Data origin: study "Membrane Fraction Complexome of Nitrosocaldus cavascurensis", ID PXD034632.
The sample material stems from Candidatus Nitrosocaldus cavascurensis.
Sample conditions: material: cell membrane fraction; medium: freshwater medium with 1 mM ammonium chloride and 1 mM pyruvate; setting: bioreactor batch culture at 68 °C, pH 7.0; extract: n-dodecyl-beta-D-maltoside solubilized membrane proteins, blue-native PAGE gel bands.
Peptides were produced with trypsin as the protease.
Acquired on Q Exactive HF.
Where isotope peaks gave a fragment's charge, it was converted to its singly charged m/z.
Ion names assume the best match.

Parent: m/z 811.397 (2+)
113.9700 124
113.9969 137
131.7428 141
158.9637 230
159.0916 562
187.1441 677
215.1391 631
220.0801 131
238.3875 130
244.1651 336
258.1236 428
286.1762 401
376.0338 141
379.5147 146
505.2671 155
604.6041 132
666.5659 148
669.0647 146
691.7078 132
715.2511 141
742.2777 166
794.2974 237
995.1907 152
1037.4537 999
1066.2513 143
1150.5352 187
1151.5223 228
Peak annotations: y2 +PK = 244.1651; y10 = 1037.4537; y11 +L = 1150.5352; b2 +TL = 215.1391; b3 +A = 286.1762; a2 = 187.1441; internal AW = 258.1236; Imm-W = 159.0916
Possible identities:
* TLAWLGDFANSSDPK (90%)
Modified residues: none | Elemental formula: C73H108N18O24 | Explained intensity: 59% | Backbone bonds with an ion: 5 of 14 | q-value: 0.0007 | Species: Candidatus Nitrosocaldus